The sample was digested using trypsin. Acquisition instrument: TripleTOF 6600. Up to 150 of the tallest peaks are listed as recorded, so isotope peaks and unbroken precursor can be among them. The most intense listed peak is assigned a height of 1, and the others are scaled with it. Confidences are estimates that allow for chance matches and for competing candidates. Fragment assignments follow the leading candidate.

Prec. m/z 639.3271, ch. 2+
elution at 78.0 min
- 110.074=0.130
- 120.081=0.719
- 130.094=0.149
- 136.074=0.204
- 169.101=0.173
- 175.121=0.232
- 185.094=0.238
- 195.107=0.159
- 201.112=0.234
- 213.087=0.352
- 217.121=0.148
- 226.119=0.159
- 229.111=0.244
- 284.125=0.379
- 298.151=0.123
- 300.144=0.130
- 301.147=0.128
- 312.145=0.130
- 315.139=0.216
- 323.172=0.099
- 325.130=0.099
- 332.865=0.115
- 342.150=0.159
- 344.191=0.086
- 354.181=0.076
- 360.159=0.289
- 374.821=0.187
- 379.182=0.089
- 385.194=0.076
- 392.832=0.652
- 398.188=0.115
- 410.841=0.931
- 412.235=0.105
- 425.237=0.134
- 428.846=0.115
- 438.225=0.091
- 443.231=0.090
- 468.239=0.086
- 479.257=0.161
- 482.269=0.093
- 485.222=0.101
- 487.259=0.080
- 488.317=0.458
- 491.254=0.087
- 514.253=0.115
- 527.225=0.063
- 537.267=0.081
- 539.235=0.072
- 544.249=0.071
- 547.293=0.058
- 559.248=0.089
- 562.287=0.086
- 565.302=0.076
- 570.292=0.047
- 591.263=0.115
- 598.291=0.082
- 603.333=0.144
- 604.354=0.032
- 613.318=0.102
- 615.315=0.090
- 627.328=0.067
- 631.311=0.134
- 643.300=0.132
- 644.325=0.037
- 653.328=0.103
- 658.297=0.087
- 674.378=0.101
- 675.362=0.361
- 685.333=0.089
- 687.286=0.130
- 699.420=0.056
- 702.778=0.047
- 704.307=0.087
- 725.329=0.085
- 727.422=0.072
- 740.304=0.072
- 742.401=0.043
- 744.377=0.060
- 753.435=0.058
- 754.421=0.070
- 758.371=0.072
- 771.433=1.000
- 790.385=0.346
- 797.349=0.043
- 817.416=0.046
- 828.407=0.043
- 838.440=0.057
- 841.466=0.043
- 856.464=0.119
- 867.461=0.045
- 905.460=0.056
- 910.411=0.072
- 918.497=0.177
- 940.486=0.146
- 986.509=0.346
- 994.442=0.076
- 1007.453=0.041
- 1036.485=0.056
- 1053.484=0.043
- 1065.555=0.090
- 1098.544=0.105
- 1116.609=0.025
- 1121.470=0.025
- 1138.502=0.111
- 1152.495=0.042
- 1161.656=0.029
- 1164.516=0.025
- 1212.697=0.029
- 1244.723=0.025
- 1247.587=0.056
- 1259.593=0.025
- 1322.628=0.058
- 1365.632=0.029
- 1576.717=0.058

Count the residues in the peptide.
Peptide length = 11 residues.

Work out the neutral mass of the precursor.
Result 1276.640 Da; calc: (m/z − 1.00728) × 2.

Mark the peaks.
175.12 y(1), 488.32 y(4), 603.33 y(5), 674.38 y(6), 771.43 y(7), 918.50 y(8), 1065.56 y(9), 213.09 b(2), 360.16 b(3), 753.44 y(7)-H2O, 754.42 y(7)-NH3, 342.15 b(3)-H2O, 185.09 a(2), 284.13 int. PAD, 120.08 Imm-F

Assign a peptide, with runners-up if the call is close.
  DPFFPADLSIR 99%

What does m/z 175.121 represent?
The ion y(1) accounts for m/z 175.121: the last residue (R), charge 1+.